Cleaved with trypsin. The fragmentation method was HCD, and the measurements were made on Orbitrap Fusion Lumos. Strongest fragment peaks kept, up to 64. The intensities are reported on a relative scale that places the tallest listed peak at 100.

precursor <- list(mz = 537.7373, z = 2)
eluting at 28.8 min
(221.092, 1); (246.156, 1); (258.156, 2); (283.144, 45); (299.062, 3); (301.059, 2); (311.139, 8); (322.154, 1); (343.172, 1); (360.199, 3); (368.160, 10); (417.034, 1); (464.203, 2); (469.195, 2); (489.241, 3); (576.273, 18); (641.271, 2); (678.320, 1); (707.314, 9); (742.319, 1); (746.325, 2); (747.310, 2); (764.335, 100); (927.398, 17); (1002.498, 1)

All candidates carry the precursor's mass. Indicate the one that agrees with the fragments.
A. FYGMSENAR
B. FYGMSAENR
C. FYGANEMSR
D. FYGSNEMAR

Best fit: A
Matched b and y ions per candidate: 10 for A, 8 for B, 6 for C and 7 for D.

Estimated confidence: firm
Peak annotations: 221.092: internal YG, 246.156: y2, 283.144: a2, 311.139: b2, 343.172: y3-NH3, 360.199: y3, 368.160: b3, 464.203: y8 2+, 489.241: y4, 576.273: y5, 707.314: y6, 746.325: y7-H2O, 747.310: y7-NH3, 764.335: y7, 927.398: y8